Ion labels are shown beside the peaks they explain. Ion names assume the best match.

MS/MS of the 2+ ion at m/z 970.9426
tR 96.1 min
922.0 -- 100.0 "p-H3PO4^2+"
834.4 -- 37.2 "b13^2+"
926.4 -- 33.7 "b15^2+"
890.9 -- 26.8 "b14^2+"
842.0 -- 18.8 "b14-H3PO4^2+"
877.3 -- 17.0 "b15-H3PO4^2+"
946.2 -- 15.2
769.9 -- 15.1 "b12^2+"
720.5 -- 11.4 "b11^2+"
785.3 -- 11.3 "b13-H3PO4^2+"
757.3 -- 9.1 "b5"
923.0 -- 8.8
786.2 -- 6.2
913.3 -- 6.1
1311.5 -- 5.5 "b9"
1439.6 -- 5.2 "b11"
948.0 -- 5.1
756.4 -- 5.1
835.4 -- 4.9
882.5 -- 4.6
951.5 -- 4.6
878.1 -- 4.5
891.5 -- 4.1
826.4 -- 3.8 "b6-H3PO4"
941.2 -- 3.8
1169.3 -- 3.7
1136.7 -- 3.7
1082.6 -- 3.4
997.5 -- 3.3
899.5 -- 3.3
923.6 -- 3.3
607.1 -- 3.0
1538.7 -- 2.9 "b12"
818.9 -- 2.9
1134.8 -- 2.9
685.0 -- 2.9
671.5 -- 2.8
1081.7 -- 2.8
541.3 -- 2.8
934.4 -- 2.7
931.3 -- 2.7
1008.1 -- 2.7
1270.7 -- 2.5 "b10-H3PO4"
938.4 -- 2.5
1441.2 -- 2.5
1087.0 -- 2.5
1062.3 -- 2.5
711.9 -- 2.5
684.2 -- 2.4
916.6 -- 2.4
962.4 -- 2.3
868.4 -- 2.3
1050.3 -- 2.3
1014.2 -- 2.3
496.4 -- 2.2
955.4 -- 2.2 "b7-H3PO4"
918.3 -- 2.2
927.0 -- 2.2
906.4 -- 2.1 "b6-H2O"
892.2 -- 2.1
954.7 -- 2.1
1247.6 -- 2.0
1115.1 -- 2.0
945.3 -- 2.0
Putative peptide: [TMT6plex]-ANRADS[Phospho]EEEGAVELAA (firm)
Theoretical neutral mass: 1939.8727 Da | Precursor mass error: -1.1 ppm | Protein match: Cytoplasmic dynein 1 intermediate chain 1 (Dync1i1, O88485) | Measured neutral mass: 1939.871 Da | Residues whose order the peaks leave open: A1-D5, S6-E9, G10-A11

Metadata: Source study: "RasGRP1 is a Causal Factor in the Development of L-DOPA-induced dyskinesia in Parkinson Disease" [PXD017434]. The sample was prepared from Mus musculus. Experimental condition: material: striatum; treatment: L-DOPA; extract: phosphopeptide enrichment (Fe-NTA). Proteins were cut into peptides with trypsin. The instrument was Orbitrap Fusion, and the fragmentation method was CID. Fragment m/z values are accurate only to about 0.5.